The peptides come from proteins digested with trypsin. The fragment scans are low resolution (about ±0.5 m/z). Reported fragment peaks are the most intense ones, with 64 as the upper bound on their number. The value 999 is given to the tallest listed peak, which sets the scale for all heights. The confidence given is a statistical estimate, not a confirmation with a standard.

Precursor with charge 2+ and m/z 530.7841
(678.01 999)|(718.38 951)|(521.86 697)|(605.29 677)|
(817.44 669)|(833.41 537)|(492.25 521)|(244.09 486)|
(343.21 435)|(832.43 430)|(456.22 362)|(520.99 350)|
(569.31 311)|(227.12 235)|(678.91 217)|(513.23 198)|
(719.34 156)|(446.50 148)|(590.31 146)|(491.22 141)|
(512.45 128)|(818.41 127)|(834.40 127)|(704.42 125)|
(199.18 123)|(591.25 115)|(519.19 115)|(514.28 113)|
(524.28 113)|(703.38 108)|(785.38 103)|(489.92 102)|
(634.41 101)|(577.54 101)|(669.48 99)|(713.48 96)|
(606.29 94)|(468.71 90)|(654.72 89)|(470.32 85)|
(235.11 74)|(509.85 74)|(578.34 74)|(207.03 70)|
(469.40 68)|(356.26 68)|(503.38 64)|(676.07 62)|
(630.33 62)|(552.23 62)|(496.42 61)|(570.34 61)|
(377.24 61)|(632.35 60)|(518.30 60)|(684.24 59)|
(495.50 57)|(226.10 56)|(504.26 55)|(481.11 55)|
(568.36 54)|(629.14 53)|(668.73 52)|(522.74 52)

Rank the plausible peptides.
DQVLLDTTR [99%]

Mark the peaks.
718.38 y6 | 521.86 p-18^2+ | 605.29 y5 | 817.44 y7 | 492.25 y4 | 244.09 b2 | 343.21 b3 | 456.22 b4 | 569.31 b5 | 227.12 b2-17 | 719.34 y6 13C | 818.41 y7 13C | 785.38 b7 | 606.29 y5 13C | 552.23 b5-17 | 570.34 b5 13C | 377.24 y3 | 684.24 b6 | 226.10 b2-18

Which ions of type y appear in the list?
y3, y4, y5, y6 and y7.

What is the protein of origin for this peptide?
J domain-containing protein (A0A8W8JHN9), residues 224 to 232.

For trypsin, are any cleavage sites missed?
No site was missed.